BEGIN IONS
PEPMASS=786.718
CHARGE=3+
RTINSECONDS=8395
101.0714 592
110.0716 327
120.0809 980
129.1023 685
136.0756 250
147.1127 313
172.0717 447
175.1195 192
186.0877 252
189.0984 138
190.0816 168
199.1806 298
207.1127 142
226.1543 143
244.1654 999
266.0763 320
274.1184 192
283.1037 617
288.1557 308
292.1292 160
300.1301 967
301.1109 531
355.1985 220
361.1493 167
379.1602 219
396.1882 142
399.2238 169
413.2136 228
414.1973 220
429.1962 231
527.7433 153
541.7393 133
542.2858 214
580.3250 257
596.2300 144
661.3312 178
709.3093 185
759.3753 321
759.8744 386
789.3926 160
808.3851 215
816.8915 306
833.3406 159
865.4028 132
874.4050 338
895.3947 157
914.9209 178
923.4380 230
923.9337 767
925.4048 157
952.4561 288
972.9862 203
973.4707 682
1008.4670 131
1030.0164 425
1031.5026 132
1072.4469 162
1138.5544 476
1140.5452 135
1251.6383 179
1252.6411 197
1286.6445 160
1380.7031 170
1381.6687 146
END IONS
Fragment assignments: {"147.11": "y1 +K", "244.17": "y2 +P", "661.33": "y5 +C(cam)KE", "789.39": "y6 +Q", "952.46": "y7 +Y", "1138.55": "y9 +SV", "1251.64": "y10 +I", "759.38": "y12²⁺ +HE", "816.89": "y13²⁺ +N(deam)", "874.41": "y14²⁺ +D", "923.93": "y15²⁺ +V", "973.47": "y16²⁺ +V", "1030.02": "y17²⁺ +L", "172.07": "b2 +NG", "300.13": "b3 +Q", "413.21": "b4 +L", "129.10": "y1-H2O", "226.15": "y2-H2O", "355.20": "y3-H2O", "865.40": "y14-H2O²⁺", "914.92": "y15-H2O²⁺", "283.10": "b3-NH3", "396.19": "b4-NH3", "186.09": "internal-GQ", "292.13": "internal-YQ", "429.20": "internal-VVDN(deam)", "101.07": "imm(Q)", "110.07": "imm(H)", "136.08": "imm(Y)", "759.87": "y12²⁺ iso1", "1252.64": "y10 iso1"}
First choice: NGQLVVDN(deam)HEISVYQC(cam)KEPK
Posterior probability: 0.99
Modified residues: deamidation on N8 and carbamidomethylation on C16
Formula: C101H160N28O35S
Calculated mass: 2357.1322 Da
Share of listed intensity explained: 61%
Backbone bonds with an ion: 14 of 19
From protein: Glyceraldehyde-3-phosphate dehydrogenase, testis-specific (GAPDHS, O14556)
Measured neutral mass: 2357.132 Da
Residues the ladder does not order: N1-G2, H9-E10, S12-V13, C16-E18

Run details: The sample was obtained from Homo sapiens. Experimental condition: material: ejaculated spermatozoa. Digest: trypsin. Ion dissociation was performed by HCD.